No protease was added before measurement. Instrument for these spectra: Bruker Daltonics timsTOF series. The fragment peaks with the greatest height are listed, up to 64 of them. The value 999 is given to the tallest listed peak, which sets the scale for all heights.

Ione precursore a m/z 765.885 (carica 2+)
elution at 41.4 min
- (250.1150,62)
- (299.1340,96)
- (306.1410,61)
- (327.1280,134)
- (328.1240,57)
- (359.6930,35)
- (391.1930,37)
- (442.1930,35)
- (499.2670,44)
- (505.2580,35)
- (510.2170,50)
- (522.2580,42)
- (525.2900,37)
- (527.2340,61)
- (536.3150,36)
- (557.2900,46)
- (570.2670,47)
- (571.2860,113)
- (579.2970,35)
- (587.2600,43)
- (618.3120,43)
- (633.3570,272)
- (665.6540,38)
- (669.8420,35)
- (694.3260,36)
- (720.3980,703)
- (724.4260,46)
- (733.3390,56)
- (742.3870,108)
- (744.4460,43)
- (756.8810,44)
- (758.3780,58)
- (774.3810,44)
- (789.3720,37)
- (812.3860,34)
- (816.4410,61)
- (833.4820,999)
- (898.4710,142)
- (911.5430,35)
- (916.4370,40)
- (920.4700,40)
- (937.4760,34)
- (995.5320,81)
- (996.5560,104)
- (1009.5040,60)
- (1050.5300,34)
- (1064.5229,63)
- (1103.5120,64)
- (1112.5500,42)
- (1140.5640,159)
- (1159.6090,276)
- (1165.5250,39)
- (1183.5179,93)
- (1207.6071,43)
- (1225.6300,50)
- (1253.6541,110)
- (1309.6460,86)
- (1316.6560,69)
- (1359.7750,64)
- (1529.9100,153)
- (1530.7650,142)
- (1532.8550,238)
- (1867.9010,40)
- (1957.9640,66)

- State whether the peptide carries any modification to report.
  No modification to report.

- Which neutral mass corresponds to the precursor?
  Subtract 1.00728 from the m/z and multiply the result by 2: 1529.755 Da.

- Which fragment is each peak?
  {"a2": 250.1150, "y2": 306.1410, "b3": 391.1930, "y9-NH3++": 505.2580, "y11-H2O++": 618.3120, "y6": 742.3870, "prec-H2O++": 756.8810, "b7": 789.3720, "y8": 898.4710, "y9-NH3": 1009.5040, "b10": 1112.5500, "y10": 1140.5640, "b11-H2O": 1207.6071, "b11": 1225.6300, "y11": 1253.6541, "b12-NH3": 1309.6460, "prec": 1530.7650}

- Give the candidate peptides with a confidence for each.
  #1 NYLNQGVVHSITW, confident

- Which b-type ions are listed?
  b3, b7, b10 and b11.

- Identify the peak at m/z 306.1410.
  Ion: y2. m/z: 306.1410. Corresponds to the last 2 residues (TW), charge 1+.

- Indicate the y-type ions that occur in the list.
  y2, y6, y8, y10 and y11.

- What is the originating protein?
  Importin-8 (IPO8, O15397), residues 328 to 340.